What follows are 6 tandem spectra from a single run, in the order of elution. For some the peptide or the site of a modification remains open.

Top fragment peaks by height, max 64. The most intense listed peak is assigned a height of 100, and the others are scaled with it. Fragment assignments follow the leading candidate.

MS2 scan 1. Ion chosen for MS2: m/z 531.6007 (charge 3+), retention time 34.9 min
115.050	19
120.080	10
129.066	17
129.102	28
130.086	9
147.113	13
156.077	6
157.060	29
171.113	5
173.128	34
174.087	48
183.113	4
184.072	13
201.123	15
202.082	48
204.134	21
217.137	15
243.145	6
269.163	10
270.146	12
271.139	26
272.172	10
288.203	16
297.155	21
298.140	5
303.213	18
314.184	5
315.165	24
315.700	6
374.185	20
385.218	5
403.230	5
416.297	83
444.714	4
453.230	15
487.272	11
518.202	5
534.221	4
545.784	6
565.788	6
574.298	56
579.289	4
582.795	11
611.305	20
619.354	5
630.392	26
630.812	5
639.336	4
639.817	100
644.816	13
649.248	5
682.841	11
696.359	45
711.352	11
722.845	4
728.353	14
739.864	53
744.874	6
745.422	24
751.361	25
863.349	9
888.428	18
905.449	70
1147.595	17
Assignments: y1 +K at 147.113, y2 +G at 204.134, y7 at 751.361, y8 +H at 888.428, y8^2 at 444.714, y9^2 +K(gg) at 565.788, y11^2 +SF at 682.841, y12^2 +G at 711.352, y13^2 +G at 739.864, b2 +IG at 171.113, b4 +GS at 315.165, y1-H2O at 129.102, y1-NH3 at 130.086, y10-NH3^2 at 630.812, b4-H2O at 297.155, Imm-F at 120.080
Top hit: IGGSFK(gg)HPSSFEGK selected as M+1, probability 0.99
Modifications: a diglycine remnant of ubiquitin on K6 | Cleavages seen: 9 of 13 | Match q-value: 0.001

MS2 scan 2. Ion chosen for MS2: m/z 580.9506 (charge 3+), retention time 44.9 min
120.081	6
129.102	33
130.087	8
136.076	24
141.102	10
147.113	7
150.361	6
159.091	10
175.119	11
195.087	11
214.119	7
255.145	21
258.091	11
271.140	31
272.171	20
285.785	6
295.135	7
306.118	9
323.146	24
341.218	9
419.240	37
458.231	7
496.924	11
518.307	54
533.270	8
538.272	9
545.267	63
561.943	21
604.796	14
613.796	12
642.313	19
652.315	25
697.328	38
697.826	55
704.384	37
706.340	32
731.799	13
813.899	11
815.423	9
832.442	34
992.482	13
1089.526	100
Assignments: y1 +R at 175.119, y2 +P at 272.171, y3 +F at 419.240, y4 +V at 518.307, y5 +W at 704.384, y6 +Q at 832.442, y7 +C(cam) at 992.482, y8 +P at 1089.526, y8^2 at 545.267, y9^2 +H at 613.796, y10^2 +G at 642.313, y11^2 +Q at 706.340, b3 +SK(gg)Q at 458.231, b5 +GH at 652.315, y2-NH3 at 255.145, y6-NH3 at 815.423, y11-NH3^2 at 697.826, internal GH at 195.087, internal PC(cam) at 258.091, internal QGH at 323.146, Imm-F at 120.081, Imm-W at 159.091
Top hit: SK(gg)QGHPC(cam)QWVFPR, probability 0.99
Modifications: a diglycine remnant of ubiquitin on K2 and carbamidomethylation on C7 | Precursor error: -0.8 ppm | Cleavages seen: 11 of 12 | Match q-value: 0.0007

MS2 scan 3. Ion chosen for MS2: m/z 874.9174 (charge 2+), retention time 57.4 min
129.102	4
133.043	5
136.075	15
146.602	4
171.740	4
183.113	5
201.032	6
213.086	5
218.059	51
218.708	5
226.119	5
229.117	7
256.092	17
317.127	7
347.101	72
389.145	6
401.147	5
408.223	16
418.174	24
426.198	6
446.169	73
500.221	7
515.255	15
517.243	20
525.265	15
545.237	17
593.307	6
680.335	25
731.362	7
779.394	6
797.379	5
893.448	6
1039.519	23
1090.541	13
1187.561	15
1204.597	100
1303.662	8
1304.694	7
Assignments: y2 +K(gg)F at 408.223, y4 +GQ at 593.307, y5 +S at 680.335, y6 +V at 779.394, y7 +N at 893.448, y10 +PDV at 1204.597, y11 +V at 1303.662, b2 +GC(cam) at 218.059, b3 +E at 347.101, b4 +V at 446.169, b5 +V at 545.237, y10-NH3 at 1187.561, a4 at 418.174, a5 at 517.243, internal PD at 213.086, internal EV at 229.117, internal C(cam)EV at 389.145, internal PDVN at 426.198, internal SGQK(gg) at 515.255, internal PDVNV at 525.265, Imm-C(cam) at 133.043
Top hit: GC(cam)EVVPDVNVSGQK(gg)F, probability 0.99
Modifications: carbamidomethylation on C2 and a diglycine remnant of ubiquitin on K14 | Precursor error: +0.2 ppm | Cleavages seen: 9 of 14 | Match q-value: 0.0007

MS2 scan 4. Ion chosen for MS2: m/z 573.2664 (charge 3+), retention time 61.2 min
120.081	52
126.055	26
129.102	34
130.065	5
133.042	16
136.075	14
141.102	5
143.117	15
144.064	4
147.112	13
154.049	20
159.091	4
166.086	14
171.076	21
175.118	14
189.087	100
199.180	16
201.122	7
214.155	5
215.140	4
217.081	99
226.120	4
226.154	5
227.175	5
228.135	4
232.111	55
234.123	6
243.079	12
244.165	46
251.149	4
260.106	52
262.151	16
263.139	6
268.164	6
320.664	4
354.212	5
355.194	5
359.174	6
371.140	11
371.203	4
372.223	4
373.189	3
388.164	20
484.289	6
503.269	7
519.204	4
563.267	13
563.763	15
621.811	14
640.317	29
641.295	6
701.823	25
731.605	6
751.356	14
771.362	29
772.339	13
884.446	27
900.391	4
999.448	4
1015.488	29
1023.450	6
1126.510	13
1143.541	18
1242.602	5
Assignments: y1 +K at 147.112, y2 +P at 244.165, y3 +Q at 372.223, y4 +M at 503.269, y5 +H at 640.317, y5^2 at 320.664, y6 +M at 771.362, y7 +L at 884.446, y8 +M at 1015.488, y9 +Q at 1143.541, y10 +V at 1242.602, y10^2 at 621.811, y11^2 +C(cam) at 701.823, y12^2 +V at 751.356, b2 +SE at 217.081, y1-H2O at 129.102, y2-H2O at 226.154, y3-H2O at 354.212, y3-NH3 at 355.194, y9-NH3 at 1126.510, y9-NH3^2 at 563.763, a2 at 189.087, internal QP at 226.120, internal VQ at 228.135, internal VC(cam)-CO at 232.111, internal VC(cam) at 260.106, internal VC(cam)V at 359.174, internal QML at 373.189, internal C(cam)VQ at 388.164, internal C(cam)VQM at 519.204, Imm-C(cam) at 133.042
Top hit: SEVC(cam)VQMLMHMQPK, probability 0.99
Modifications: carbamidomethylation on C4 | Precursor error: -2.7 ppm | Cleavages seen: 12 of 13 | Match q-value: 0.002

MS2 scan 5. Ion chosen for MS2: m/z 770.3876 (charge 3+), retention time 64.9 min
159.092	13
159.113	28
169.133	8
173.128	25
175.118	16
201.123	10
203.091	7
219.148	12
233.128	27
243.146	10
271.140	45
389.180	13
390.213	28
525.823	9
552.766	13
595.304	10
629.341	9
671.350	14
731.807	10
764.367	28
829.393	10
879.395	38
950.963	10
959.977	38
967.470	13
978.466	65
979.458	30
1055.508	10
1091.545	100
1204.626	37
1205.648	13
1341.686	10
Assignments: y1 +R at 175.118, y6 at 764.367, y7 +D at 879.395, y8 +V at 978.466, y9 +I at 1091.545, y10 +I at 1204.626, y11 +H at 1341.686, y11^2 at 671.350, y16^2 at 959.977, b2 +FK(gg) at 390.213, b7 at 967.470, b8^2 +H at 552.766, y16-H2O^2 at 950.963
Top hit: FK(gg)TNSFQHIIVDEAQNFR selected as M+1, probability 0.90
Modifications: a diglycine remnant of ubiquitin on K2 | Cleavages seen: 8 of 17 | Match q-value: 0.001

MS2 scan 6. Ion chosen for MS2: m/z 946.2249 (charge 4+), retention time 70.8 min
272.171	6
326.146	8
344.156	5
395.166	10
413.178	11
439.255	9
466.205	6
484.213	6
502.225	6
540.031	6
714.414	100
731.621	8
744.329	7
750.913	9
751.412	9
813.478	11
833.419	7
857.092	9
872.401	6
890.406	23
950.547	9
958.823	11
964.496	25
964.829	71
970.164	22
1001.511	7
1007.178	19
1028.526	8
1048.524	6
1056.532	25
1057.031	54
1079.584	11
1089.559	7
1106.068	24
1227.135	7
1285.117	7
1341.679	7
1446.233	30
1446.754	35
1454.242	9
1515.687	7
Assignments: y6 at 714.414, y7 +V at 813.478, y8 +H at 950.547, y9 +E at 1079.584, y14^2 at 833.419, y17^2 +GFK(gg) at 1056.532, y18^2 +V at 1106.068, y20^2 +NQ at 1227.135, y24^2 at 1446.233, y24^3 at 964.496, y25^3 +Q at 1007.178, b5 at 344.156, b7 +SA at 502.225, b10 +M(ox)LQ at 890.406, b5-H2O at 326.146, b6-H2O at 413.178, b7-H2O at 484.213, b9-H2O at 744.329, b10-H2O at 872.401, internal PLLD at 439.255, y24^3+i at 964.829, y17^2+i at 1057.031
Top hit: AGGSASAM(ox)LQPLLDNQVGFK(gg)NMQNVEHVPLTLDR selected as M+1, probability 0.80; AGGSASAM(ox)LQPLLDN(deam)QVGFK(gg)NMQNVEHVPLTLDR, probability 0.05; something else, probability 0.15

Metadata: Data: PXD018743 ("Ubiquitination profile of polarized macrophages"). Taxonomy: Mus musculus. Experimental condition: material: macrophages; treatment: lipopolysaccharide; extract: K-ε-GG ubiquitin remnant peptide enrichment. Proteolysis: trypsin. MS/MS on Q Exactive, fragmentation by HCD.